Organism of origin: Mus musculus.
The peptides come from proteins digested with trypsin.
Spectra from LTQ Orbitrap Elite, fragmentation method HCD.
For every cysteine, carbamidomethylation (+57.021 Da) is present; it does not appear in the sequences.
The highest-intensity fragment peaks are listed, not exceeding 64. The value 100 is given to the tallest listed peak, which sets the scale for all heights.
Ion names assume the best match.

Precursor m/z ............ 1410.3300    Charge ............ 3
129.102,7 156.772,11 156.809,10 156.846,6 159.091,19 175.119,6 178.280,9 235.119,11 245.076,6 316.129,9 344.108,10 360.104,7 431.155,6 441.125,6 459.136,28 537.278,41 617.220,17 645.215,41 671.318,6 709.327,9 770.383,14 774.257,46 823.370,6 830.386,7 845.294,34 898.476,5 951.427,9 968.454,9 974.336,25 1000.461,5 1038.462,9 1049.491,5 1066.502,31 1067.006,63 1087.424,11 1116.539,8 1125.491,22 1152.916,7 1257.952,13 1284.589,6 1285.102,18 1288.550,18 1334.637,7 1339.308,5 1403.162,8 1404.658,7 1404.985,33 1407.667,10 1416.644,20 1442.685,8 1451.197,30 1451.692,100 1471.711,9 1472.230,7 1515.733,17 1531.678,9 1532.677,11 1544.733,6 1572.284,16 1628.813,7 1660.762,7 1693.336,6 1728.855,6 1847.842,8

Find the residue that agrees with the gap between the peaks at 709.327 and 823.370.
The two peaks differ by 114.043; this matches asparagine (N), residue mass 114.043.

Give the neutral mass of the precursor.
4227.968 Da. Working: subtract the proton mass 1.00728 from the m/z, then multiply by 3.

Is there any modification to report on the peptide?
Yes: acetylation on the N-terminus.

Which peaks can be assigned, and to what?
imm(W)	159.091
y1	175.119
int. PH	235.119
int. DE	245.076
int. WE	316.129
b3	344.108
int. DED	360.104
int. EDW	431.155
b4-H2O	441.125
b4	459.136
y4	537.278
a5	617.220
b5	645.215
int. PHVSSY	671.318
y6	709.327
b6	774.257
y7	823.370
y15++	830.386
b7	845.294
y9	951.427
y17++	968.454
b8	974.336
y10	1038.462
b18++	1049.491
y19++	1066.502
y19++ isotope	1067.006
b9	1087.424
y11	1125.491
y12	1288.550
precursor-NH3+++	1404.658
y13	1416.644
y26-NH3++	1442.685
y26++	1451.197
y26++ isotope	1451.692
y14	1531.678
y14 isotope	1532.677

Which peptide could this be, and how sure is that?
[+42.0106]-GDEDWEAEILKPHVSSYVPVFEKDKYSSGANGDTFNR
Assignment confidence: 99%